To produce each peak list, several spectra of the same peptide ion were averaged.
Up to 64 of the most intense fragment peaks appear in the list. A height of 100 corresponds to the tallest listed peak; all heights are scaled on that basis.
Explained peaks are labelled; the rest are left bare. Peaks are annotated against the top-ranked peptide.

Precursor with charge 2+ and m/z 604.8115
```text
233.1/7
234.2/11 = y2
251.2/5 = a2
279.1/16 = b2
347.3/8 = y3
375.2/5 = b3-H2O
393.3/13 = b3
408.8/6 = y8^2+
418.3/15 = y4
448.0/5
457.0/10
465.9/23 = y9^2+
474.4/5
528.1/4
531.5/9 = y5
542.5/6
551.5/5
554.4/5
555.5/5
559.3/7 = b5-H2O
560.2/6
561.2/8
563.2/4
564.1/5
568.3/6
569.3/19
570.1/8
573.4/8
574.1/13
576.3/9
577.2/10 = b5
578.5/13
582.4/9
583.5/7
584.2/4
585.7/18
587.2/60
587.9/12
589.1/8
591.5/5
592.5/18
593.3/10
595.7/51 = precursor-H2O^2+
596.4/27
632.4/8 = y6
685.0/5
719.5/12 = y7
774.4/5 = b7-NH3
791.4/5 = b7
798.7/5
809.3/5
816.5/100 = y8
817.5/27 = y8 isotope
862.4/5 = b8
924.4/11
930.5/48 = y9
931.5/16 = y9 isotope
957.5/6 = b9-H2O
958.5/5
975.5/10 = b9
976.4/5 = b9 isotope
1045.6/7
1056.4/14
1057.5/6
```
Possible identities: {"YDNPSTLAISK": "99%"}
PTMs: none; Chemical formula: C53H85N13O19; Backbone bonds with an ion: 8 of 10; Order not fixed by the main ion series: Y1-D2, S10-K11

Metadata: The sample analysed here came from Schizosaccharomyces pombe. Acquired with CID fragmentation. The fragment scans are low resolution (about ±0.5 m/z).